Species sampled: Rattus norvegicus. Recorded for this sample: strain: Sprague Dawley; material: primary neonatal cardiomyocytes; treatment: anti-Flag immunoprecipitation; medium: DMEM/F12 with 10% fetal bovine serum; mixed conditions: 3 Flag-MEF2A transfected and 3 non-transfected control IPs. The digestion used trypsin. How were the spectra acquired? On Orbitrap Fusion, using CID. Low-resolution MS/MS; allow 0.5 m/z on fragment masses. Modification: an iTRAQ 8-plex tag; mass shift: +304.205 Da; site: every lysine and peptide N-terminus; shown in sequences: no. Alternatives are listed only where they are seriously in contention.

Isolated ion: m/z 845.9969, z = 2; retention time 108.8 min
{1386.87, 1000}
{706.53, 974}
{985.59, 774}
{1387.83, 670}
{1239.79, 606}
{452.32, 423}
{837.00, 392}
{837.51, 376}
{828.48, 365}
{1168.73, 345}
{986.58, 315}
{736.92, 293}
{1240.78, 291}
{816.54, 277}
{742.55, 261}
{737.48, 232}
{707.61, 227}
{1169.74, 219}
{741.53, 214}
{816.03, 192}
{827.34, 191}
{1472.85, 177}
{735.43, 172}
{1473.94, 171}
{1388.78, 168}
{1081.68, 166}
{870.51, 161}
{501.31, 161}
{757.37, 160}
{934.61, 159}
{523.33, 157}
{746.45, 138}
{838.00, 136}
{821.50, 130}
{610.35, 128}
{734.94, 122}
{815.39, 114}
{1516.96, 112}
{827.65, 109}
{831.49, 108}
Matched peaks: 706.53 = y3+; 821.50 = y4+; 934.61 = y5+; 1081.68 = y6+; 1168.73 = y7+; 1239.79 = y8+; 452.32 = b1+; 523.33 = b2+; 610.35 = b3+; 757.37 = b4+; 870.51 = b5+; 985.59 = b6+; 1516.96 = b8+; 837.00 = prec-H2O++; 707.61 = y3+ 13C; 986.58 = b6+ 13C; 1169.74 = y7+ 13C; 1240.78 = y8+ 13C
Sequence: FASFIDKVR
Chance of being right: 0.99
Chemical formula: C65[13C]14H127N19[15N]2O19; Error: -13.9 ppm; Share of listed intensity explained: 50%; Bond coverage: 7 of 8; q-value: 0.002; Neutral mass: 1689.979 Da